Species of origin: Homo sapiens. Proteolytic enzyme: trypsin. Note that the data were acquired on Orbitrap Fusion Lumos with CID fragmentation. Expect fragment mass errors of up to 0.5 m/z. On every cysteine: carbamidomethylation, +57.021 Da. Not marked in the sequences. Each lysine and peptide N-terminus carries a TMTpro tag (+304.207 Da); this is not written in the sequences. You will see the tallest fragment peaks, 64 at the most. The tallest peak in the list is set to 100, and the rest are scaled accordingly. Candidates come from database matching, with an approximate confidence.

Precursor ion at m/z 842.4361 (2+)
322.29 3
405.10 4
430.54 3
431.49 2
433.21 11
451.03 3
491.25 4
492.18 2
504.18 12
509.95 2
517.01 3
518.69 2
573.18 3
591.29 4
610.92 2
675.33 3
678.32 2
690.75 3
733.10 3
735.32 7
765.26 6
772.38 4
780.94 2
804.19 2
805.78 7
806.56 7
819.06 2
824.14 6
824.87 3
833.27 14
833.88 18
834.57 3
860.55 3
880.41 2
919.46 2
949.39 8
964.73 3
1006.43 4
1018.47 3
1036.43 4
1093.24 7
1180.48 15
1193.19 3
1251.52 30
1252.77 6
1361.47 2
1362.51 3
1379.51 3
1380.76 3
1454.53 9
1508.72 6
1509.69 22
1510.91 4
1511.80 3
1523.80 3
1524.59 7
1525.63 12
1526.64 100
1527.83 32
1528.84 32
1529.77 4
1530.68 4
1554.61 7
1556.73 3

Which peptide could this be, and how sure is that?
#1 QASSSLASMNVER | 99%

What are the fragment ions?
- a1, 405.10
- b1, 433.21
- b2, 504.18
- y4, 517.01
- b3-H2O, 573.18
- b3, 591.29
- b4, 678.32
- y6, 735.32
- b5, 765.26
- precursor-H2O^2, 833.27
- b6-H2O, 860.55
- y8, 919.46
- b7, 949.39
- y9, 1006.43
- b8-H2O, 1018.47
- b8, 1036.43
- y11, 1180.48
- y12, 1251.52
- b11-H2O, 1362.51
- b11, 1380.76
- b12, 1509.69

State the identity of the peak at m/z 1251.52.
mz=1251.52; ion=y12; description=the last 12 residues (ASSSLASMNVER), charge 1+

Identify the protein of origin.
Muscular LMNA-interacting protein (MLIP, Q5VWP3), residues 513 to 525.

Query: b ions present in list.
b1, b2, b3, b4, b5, b7, b8, b11 and b12.

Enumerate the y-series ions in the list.
y4, y6, y8, y9, y11 and y12.